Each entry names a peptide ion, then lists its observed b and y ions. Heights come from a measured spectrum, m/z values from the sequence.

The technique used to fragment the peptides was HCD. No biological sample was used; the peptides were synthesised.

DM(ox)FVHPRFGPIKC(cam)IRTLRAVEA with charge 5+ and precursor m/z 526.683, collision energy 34
263.070	223	b2
368.508	18	b9^3
410.138	58	b3
439.587	22	y11^3
477.282	15	y12^3
509.633	26	y13^3
514.814	58	y9^2
545.304	12	y5
552.258	72	b9^2
594.830	536	y10^2
658.877	369	y11^2
662.047	999	y17^3
707.734	575	y18^3
715.419	64	y12^2
740.756	70	y19^3
763.945	28	y13^2

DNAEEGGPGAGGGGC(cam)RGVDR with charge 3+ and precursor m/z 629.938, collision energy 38
175.119	417	y1
230.077	704	b2
290.146	32	y2
301.114	254	b3
446.236	72	y4
467.220	63	y9^2
495.730	172	y10^2
531.249	62	y11^2
559.760	108	y12^2
608.286	365	y13^2
636.797	248	y14^2
665.307	999	y15^2
729.829	625	y16^2
794.350	321	y17^2
829.869	182	y18^2

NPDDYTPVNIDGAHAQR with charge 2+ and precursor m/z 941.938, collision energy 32
175.119	105	y1
212.103	64	b2
303.178	41	y2
327.130	22	b3
374.215	58	y3
442.157	149	b4
511.274	57	y4
582.311	30	y5
589.307	147	y11^2
605.220	76	b5
639.332	334	y6
639.831	24	y12^2
706.268	60	b6
754.359	144	y7
778.876	22	y14^2
867.443	59	y8
884.916	47	y16^2
981.486	181	y9
1080.554	56	y10
1177.607	999	y11
1278.655	238	y12
1441.718	97	y13
1556.745	70	y14
1671.772	26	y15
1768.825	16	y16

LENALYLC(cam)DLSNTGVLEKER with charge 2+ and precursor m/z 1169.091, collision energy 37
175.119	272	y1
243.134	478	b2
304.162	112	y2
357.177	798	b3
428.214	842	b4
432.257	483	y3
541.298	205	b5
561.299	178	y4
674.383	249	y5
704.361	157	b6
760.872	91	y13^2
830.473	376	y7
931.521	240	y8
1045.564	306	y9
1132.596	704	y10
1245.680	999	y11
1360.707	489	y12
1520.737	961	y13
1633.821	732	y14
1796.885	554	y15

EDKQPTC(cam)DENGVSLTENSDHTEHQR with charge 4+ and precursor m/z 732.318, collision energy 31
175.119	71	y1
303.178	79	y2
337.153	60	y8^3
440.236	71	y3
501.230	152	b4
562.247	91	y9^2
569.279	110	y4
677.293	394	y11^2
733.835	203	y12^2
777.351	999	y13^2
807.386	190	y6
826.885	93	y14^2
855.396	261	y15^2
1034.452	87	y18^2
1252.530	69	y10

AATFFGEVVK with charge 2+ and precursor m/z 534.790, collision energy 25
143.081	357	b2
147.113	138	y1
244.129	310	b3
246.181	75	y2
339.695	15	y6^2
345.250	50	y3
391.198	40	b4
413.229	144	y7^2
463.753	310	y8^2
474.292	28	y4
499.271	23	y9^2
531.314	431	y5
538.266	25	b5
595.287	2	b6
678.382	999	y6
724.330	5	b7
823.398	9	b8
825.451	433	y7
922.467	7	b9
926.498	357	y8
997.535	26	y9

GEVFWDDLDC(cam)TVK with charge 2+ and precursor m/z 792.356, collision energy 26
147.113	227	y1
187.071	334	b2
286.140	657	b3
433.208	230	b4
576.255	108	y9^2
619.287	125	b5
649.790	340	y10^2
735.371	121	y6
850.398	201	y7
965.424	868	y8
1151.504	999	y9
1298.572	636	y10

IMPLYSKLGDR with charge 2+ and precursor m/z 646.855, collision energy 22
175.119	20	y1
245.132	72	b2
342.185	9	b3
347.167	8	y3
455.269	11	b4
460.251	19	y4
524.793	999	y9^2
588.346	10	y5
590.313	75	y10^2
675.378	26	y6
838.442	29	y7
946.543	6	b8
951.526	10	y8
1048.579	146	y9
1118.591	12	b10

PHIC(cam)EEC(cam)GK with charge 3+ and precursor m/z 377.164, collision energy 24
147.113	255	y1
204.134	321	y2
235.119	999	b2
348.203	332	b3
364.165	617	y3
493.208	373	y4
508.234	313	b4
622.250	339	y5

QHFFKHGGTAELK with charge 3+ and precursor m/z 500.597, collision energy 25
147.113	324	y1
260.197	979	y2
266.125	111	b2
406.717	783	y8^2
413.193	68	b3
470.764	98	y9^2
544.298	318	y10^2
560.262	33	b4
617.833	999	y11^2
618.346	799	y6
620.797	259	b11^2
675.367	569	y7
677.339	93	b12^2
686.362	122	y12^2
812.426	167	y8

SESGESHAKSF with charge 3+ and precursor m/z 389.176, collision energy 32
166.086	999	y1
217.082	674	b2
253.118	677	y2
295.158	324	y5^2
338.674	266	y6^2
381.213	360	y3
431.706	336	y8^2
452.250	262	y4
457.204	98	b9^2
475.222	478	y9^2
589.309	251	y5
676.341	316	y6
862.405	123	y8

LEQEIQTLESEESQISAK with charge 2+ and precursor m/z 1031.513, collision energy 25
147.113	69	y1
218.150	100	y2
243.134	136	b2
305.182	522	y3
371.193	418	b3
418.266	196	y4
500.235	743	b4
546.325	71	y5
613.319	566	b5
633.357	211	y6
661.328	9	y12^2
725.357	17	y13^2
741.378	245	b6
762.399	194	y7
781.899	17	y14^2
842.425	255	b7
846.420	6	y15^2
891.442	197	y8
910.450	291	y16^2
955.509	229	b8
974.971	22	y17^2
978.474	699	y9
1084.552	170	b9
1107.516	999	y10
1171.584	40	b10
1220.600	548	y11
1300.627	24	b11
1321.648	842	y12
1429.669	47	b12
1449.707	968	y13
1516.701	19	b13
1562.791	294	y14
1644.760	44	b14
1691.833	148	y15
1757.844	79	b15
1819.892	22	y16
1844.876	19	b16